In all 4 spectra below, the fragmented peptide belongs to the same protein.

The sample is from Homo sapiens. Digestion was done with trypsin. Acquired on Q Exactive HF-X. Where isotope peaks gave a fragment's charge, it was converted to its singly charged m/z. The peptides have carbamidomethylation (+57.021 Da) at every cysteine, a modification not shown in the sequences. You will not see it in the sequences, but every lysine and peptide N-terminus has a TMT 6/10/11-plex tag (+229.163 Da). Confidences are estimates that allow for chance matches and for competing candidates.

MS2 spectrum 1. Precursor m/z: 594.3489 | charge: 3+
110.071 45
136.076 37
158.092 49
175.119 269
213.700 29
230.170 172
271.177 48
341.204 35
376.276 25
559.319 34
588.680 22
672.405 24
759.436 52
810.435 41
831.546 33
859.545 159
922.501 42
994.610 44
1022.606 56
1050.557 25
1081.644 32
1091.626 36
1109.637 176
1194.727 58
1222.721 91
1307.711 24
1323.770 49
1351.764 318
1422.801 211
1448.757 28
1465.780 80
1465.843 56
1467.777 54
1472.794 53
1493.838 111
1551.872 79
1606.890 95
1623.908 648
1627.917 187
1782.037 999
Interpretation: SGKQYSIEAALR (secure)
Fragment assignments:
immonium Y: 136.076
y_1-NH3: 158.092
y_1: 175.119
intact tag: 230.170
y_2-NH3: 271.177
y_5: 559.319
precursor-NH3³⁺: 588.680
y_6: 672.405
y_7: 759.436
a_4: 831.546
b_4: 859.545
y_8: 922.501
a_5: 994.610
b_5: 1022.606
y_9: 1050.557
a_6: 1081.644
b_6-H2O: 1091.626
b_6: 1109.637
a_7: 1194.727
b_7: 1222.721
a_8: 1323.770
b_8: 1351.764
b_9: 1422.801
a_10: 1465.843
b_10: 1493.838

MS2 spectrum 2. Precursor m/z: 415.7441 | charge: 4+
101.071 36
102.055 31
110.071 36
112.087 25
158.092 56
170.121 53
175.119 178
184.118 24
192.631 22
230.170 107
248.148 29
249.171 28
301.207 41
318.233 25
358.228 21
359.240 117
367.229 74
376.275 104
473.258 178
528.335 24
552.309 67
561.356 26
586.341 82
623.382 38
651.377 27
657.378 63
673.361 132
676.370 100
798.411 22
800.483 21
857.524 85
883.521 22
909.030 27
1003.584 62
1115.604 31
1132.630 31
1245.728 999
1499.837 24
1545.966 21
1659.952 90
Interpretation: AQVEEEGKRR (secure)
Fragment assignments:
immonium Q: 101.071
immonium E: 102.055
immonium R-NH3: 112.087
y_1-NH3: 158.092
y_1: 175.119
intact tag: 230.170
y_4³⁺: 249.171
b_1: 301.207
b_3: 528.335
b_4: 657.378
y_5-NH3: 857.524
y_6: 1003.584
y_7-NH3: 1115.604
y_7: 1132.630
precursor: 1659.952

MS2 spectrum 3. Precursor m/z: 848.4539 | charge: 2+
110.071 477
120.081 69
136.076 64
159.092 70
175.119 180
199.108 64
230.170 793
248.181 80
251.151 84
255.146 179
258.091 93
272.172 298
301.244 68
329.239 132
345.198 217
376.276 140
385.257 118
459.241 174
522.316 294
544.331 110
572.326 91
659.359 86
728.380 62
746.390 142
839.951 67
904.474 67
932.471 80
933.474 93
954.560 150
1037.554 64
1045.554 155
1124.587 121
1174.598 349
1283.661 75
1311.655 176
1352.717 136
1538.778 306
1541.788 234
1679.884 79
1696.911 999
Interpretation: DNLSSWLEHLPR (secure)
Fragment assignments:
immonium H: 110.071
immonium W: 159.092
y_1: 175.119
intact tag: 230.170
int(HL): 251.151
y_2-NH3: 255.146
y_2: 272.172
b_1: 345.198
y_3: 385.257
b_2: 459.241
y_4: 522.316
a_3: 544.331
b_3: 572.326
b_4: 659.359
b_5-H2O: 728.380
b_5: 746.390
precursor-NH3²⁺: 839.951
a_6: 904.474
b_6: 932.471
b_6+i: 933.474
y_8: 1037.554
b_7: 1045.554
y_9: 1124.587
b_8: 1174.598
a_9: 1283.661
b_9: 1311.655

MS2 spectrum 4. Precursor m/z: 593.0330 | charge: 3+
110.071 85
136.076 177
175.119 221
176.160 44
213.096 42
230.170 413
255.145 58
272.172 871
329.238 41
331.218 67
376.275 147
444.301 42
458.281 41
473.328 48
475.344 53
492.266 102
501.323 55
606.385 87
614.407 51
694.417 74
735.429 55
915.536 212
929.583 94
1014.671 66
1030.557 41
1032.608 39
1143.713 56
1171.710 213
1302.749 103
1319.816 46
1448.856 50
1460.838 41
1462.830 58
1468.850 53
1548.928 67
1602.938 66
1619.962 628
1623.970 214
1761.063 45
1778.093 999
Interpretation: VEKNLEMVK (secure)
Fragment assignments:
intact tag: 230.170
b_1: 329.238
y_1: 376.275
b_2: 458.281
y_2: 475.344
y_3: 606.385
y_4: 735.429
b_4: 929.583
a_6: 1143.713
b_6: 1171.710
b_7: 1302.749
y_7: 1319.816
y_8: 1448.856

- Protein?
  Envoplakin (EVPL, Q92817).